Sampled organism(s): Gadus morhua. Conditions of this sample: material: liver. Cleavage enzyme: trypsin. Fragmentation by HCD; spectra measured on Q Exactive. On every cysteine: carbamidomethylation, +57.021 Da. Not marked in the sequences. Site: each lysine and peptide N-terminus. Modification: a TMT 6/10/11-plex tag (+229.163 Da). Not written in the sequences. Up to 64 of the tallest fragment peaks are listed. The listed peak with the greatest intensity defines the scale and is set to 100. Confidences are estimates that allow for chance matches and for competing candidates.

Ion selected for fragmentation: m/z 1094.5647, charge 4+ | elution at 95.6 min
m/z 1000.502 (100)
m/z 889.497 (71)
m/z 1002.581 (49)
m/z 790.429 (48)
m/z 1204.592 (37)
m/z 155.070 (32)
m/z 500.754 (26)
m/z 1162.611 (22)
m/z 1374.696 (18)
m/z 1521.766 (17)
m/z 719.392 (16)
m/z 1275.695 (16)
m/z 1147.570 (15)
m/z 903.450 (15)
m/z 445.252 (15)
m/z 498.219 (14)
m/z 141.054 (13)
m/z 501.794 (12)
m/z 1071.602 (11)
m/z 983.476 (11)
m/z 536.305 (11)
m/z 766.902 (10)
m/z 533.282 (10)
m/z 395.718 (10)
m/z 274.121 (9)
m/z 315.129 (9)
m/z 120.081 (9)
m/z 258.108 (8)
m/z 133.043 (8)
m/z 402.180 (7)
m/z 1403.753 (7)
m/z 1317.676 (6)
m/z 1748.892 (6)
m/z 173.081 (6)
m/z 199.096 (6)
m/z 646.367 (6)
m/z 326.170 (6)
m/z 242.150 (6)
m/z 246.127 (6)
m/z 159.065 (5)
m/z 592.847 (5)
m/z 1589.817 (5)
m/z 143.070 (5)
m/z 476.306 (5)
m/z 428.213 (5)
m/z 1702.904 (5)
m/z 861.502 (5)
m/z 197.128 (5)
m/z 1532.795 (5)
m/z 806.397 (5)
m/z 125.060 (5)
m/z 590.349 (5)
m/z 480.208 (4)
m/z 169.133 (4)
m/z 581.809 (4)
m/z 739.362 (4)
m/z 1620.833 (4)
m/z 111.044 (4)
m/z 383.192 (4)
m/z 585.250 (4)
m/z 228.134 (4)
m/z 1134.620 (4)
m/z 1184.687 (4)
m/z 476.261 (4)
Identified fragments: 476.26 -> y4; 533.28 -> y5 +G; 646.37 -> y6 +L; 806.40 -> y7 +C; 903.45 -> y8 +P; 1000.50 -> y9 +P; 500.75 -> y9(2+); 1147.57 -> y10 +F; 1204.59 -> y11 +G; 1317.68 -> y12 +L; 1374.70 -> y13 +G; 1521.77 -> y14 +F; 1620.83 -> y15 +V; 1748.89 -> y17 +GA; 476.31 -> b2 +FV; 590.35 -> b3 +N; 719.39 -> b4 +E; 790.43 -> b5 +A; 889.50 -> b6 +V; 1002.58 -> b7 +L; 1162.61 -> b8 +C; 1275.70 -> b9 +L; 1403.75 -> b10 +Q; 1532.80 -> b11 +E; 1589.82 -> b12 +G; 1702.90 -> b13 +I; 983.48 -> y9-NH3; 861.50 -> a6; 1134.62 -> a8; 169.13 -> int PV-CO; 197.13 -> int PV; 228.13 -> int LN; 242.15 -> int LQ; 246.13 -> int LC-CO; 258.11 -> int QE; 274.12 -> int LC; 315.13 -> int NEA; 326.17 -> int PVE; 383.19 -> int PVEG; 402.18 -> int CLQ; 428.21 -> int LQEG; 498.22 -> int PVEGD; 120.08 -> imm(F); 133.04 -> imm(C(cam))
Proposed sequence: FVNEAVLCLQEGILNSPVEGDIGAVFGLGFPPCLGGPFR
Certainty: near certain
Modified residues: only the fixed ones
Formula: C197[13C]4H309N48[15N]O56S2
Monoisotopic mass: 4374.2384 Da
Backbone bonds with an ion: 25 of 38
Source protein: enoyl-CoA hydratase (hadhab, A0A8C5A7Y3)
Location: 681-719
Organism: Gadus morhua
Stretches of unproven order: F1-V2, L14-I22, G23-A24, G36-R39